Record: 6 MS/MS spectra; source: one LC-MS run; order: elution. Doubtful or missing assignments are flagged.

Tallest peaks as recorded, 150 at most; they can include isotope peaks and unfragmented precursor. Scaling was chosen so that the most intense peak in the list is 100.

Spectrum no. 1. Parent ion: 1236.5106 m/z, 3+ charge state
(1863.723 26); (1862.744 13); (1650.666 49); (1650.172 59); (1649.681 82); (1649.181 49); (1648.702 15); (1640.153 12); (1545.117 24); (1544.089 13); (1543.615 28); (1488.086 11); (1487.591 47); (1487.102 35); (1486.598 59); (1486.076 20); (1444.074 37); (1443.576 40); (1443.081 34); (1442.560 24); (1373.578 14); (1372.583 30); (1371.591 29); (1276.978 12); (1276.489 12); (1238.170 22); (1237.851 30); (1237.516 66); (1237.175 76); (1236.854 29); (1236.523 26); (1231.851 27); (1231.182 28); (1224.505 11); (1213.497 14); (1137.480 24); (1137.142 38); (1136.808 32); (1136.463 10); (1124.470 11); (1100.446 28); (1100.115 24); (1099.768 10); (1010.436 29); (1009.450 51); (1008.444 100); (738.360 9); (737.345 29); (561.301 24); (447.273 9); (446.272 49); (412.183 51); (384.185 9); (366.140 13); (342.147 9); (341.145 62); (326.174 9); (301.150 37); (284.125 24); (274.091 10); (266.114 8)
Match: APDQPLDSPHVC[Carbamidomethyl]RPC[Carbamidomethyl]DC[Carbamidomethyl]ESDFTDGTC[Carbamidomethyl]EDLTGR (0.90)
PTMs: carbamidomethylation on C12, carbamidomethylation on C15, carbamidomethylation on C17 and carbamidomethylation on C26 | Chemical formula: C148H227N45O59S4 | Theoretical neutral mass: 3706.5029 Da | Error: +1.9 ppm | Source protein: Laminin subunit alpha-5 (Lama5, Q61001) | Protein's organism: Mus musculus
Explained peaks: 266.114 (b3-H2O); 284.125 (b3); 326.174 (int(PLD)); 341.145 (int(PDQ)); 342.147 (int(PDQ) iso1); 412.183 (b4); 446.272 (y4); 447.273 (y4 iso1); 561.301 (y5); 737.345 (b7); 1008.444 (y9); 1009.450 (y9 iso1); 1224.505 (y11); 1371.591 (y12); 1372.583 (y12 iso1); 1373.578 (y12 iso2); 1442.560 (y24^2); 1486.076 (y25^2); 1486.598 (y13); 1487.591 (y13 iso1); 1543.615 (y26^2); 1640.153 (y28-NH3^2); 1648.702 (y28^2); 1862.744 (y16)

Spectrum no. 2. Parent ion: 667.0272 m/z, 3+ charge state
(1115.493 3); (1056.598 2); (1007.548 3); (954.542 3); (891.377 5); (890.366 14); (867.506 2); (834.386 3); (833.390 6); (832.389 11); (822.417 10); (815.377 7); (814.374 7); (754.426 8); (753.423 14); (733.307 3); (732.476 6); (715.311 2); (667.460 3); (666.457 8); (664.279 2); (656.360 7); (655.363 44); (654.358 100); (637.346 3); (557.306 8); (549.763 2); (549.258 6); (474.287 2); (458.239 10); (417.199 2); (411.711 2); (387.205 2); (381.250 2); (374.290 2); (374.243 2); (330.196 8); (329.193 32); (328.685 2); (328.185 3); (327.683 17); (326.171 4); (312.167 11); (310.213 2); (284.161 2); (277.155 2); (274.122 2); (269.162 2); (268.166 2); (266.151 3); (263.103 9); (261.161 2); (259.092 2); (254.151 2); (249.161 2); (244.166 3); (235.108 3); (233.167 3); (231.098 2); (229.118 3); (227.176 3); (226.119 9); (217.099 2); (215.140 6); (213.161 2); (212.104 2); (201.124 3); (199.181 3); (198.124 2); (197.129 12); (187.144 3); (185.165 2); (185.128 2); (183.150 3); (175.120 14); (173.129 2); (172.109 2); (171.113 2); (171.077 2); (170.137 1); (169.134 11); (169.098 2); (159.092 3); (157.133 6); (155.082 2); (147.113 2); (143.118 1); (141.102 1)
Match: FDTGSGPAVLTSLVPVEPGR (0.90)
PTMs: none | Chemical formula: C89H143N23O29 | Theoretical neutral mass: 1998.0422 Da | Error: +8.8 ppm | Source protein: Agrin (Agrn, A2ASQ1) | Protein's organism: Mus musculus
Explained peaks: 141.102 (int(PA-CO)); 143.118 (int(AV-CO)); 155.082 (int(GP)); 169.098 (int(PA)); 169.134 (int(VP-CO)); 170.137 (int(VP-CO) iso1); 171.113 (int(AV)); 173.129 (int(SL-CO)); 175.120 (y1); 185.165 (int(VL-CO)); 187.144 (int(LT-CO)); 197.129 (int(VP)); 201.124 (int(SL)); 213.161 (int(VL)); 215.140 (int(LT)); 226.119 (int(GPA)); 229.118 (int(VE)); 235.108 (a2); 263.103 (b2); 268.166 (int(PAV)); 310.213 (int(LVP)); 312.167 (y3-NH3); 326.171 (int(PVE)); 327.683 (y6^2); 328.185 (y6^2 iso1); 328.685 (y6^2 iso2); 329.193 (y3); 330.196 (y3 iso1); 381.250 (int(PAVL)); 458.239 (y4); 557.306 (y5); 654.358 (y6); 655.363 (y6 iso1); 656.360 (y6 iso2); 715.311 (b8-H2O); 733.307 (b8); 753.423 (y7); 754.426 (y7 iso1); 814.374 (b9-H2O); 815.377 (b9-H2O iso1); 832.389 (b9); 833.390 (b9 iso1)

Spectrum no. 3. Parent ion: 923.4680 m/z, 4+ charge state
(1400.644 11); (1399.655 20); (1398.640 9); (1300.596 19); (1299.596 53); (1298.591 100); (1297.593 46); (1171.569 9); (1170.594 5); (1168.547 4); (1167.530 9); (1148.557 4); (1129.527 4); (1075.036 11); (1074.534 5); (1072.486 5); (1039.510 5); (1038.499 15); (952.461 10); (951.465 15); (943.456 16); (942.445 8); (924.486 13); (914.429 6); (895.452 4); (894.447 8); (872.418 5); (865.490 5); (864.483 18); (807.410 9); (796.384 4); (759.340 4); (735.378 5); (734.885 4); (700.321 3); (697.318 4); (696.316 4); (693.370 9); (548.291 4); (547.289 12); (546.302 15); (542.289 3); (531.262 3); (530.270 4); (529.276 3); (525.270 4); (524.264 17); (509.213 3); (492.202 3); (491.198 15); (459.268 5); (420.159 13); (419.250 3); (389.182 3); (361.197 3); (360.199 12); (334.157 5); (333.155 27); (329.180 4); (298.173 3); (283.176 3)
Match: ALEEVQLKEAIEDLPGKMDTELAESGSNFSVGQR (0.90)
PTMs: none | Chemical formula: C157H256N42O58S | Theoretical neutral mass: 3689.8094 Da | Error: +9.1 ppm | Source protein: ATP-binding cassette sub-family C member 4 (Abcc4, E9Q236) | Protein's organism: Mus musculus
Explained peaks: 283.176 (int(PGK)); 360.199 (y3); 459.268 (y4); 524.264 (b5-H2O); 525.270 (b5-H2O iso1); 529.276 (y5-NH3); 542.289 (b5); 546.302 (y5); 547.289 (b10-H2O^2); 693.370 (y6); 734.885 (b13^2); 807.410 (y7); 894.447 (y8); 895.452 (y8 iso1); 914.429 (y17^2); 951.465 (y9); 952.461 (y9 iso1); 1038.499 (y10); 1039.510 (y10 iso1); 1167.530 (y11); 1170.594 (b21^2)
Apparently also in the isolation window: FANLTPEEFVGDYWR (2+), giving 333.155 (b3); 361.197 (y2); 696.316 (y5); 942.445 (y7); 1297.593 (y10); 1398.640 (y11)

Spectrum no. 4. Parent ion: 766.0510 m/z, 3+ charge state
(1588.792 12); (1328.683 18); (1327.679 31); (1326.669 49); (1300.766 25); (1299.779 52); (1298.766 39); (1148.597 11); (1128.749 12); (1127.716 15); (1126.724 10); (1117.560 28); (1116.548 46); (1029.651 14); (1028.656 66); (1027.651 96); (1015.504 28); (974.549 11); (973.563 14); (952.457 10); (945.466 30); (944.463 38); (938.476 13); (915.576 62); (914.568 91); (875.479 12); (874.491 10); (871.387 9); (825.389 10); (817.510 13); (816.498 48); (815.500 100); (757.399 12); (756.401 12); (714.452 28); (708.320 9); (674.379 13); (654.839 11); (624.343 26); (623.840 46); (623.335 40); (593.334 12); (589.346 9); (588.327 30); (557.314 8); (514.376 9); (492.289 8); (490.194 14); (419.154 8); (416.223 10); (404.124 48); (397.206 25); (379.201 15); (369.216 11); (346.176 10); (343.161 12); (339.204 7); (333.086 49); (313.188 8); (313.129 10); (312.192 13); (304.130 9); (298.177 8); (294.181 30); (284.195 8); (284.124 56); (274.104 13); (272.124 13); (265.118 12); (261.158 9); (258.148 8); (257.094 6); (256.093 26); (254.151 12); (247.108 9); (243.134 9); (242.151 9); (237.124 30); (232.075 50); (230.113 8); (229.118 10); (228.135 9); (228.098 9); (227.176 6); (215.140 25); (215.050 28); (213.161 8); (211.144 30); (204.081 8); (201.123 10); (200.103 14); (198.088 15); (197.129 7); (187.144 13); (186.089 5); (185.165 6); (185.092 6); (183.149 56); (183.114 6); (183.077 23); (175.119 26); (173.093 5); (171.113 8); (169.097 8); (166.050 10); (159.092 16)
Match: DGTYAVTYVPLTAGMYTLTMK (0.99)
PTMs: none | Chemical formula: C104H162N22O32S2 | Theoretical neutral mass: 2295.1167 Da | Error: +6.3 ppm | Source protein: Filamin-B (Flnb, Q80X90) | Protein's organism: Mus musculus
Explained peaks: 256.093 (b3-H2O); 257.094 (b3-H2O iso1); 274.104 (b3); 379.201 (y3); 419.154 (b4-H2O); 490.194 (b5-H2O); 492.289 (y4); 593.334 (y5); 654.839 (y12-H2O^2); 708.320 (b7); 756.401 (y6); 757.399 (y6 iso1); 871.387 (b8); 944.463 (y8); 945.466 (y8 iso1); 952.457 (b9-H2O); 1015.504 (y9); 1116.548 (y10); 1117.560 (y10 iso1); 1326.669 (y12); 1327.679 (y12 iso1); 1328.683 (y12 iso2); 1588.792 (y14)

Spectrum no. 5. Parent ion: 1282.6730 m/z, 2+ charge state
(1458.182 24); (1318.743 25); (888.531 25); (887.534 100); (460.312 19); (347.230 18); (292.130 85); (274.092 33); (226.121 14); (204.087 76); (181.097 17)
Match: YQIEAGNELDLFGLNPSSGVLSLK (0.60)
Explained peaks: 292.130 (b2); 347.230 (y3); 460.312 (y4); 1318.743 (y13)

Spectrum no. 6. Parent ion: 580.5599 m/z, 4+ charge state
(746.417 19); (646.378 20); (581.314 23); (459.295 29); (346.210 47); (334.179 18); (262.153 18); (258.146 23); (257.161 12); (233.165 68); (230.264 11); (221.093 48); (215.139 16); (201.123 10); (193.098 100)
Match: GYIFIDEAHITEALTWLAQK (0.90)
PTMs: none | Chemical formula: C109H163N25O31 | Theoretical neutral mass: 2318.1947 Da | Error: +6.8 ppm | Source protein: Alpha-2-macroglobulin (A2M, Q7SIH1) | Protein's organism: Bos taurus
Explained peaks: 193.098 (a2); 215.139 (int(IT)); 221.093 (b2); 257.161 (y2-H2O); 258.146 (y2-NH3); 334.179 (b3); 346.210 (y3); 459.295 (y4); 746.417 (y6)

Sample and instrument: The sample is from Mus musculus. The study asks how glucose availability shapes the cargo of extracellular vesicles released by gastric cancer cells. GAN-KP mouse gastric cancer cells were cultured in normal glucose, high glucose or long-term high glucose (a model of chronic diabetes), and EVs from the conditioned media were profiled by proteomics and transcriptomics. Sample details: strain: GAN-KP gastric cancer cells; material: extracellular vesicles from conditioned medium. Proteins were subjected to digestion with trypsin. The mass spectrometer used for acquisition was Q Exactive.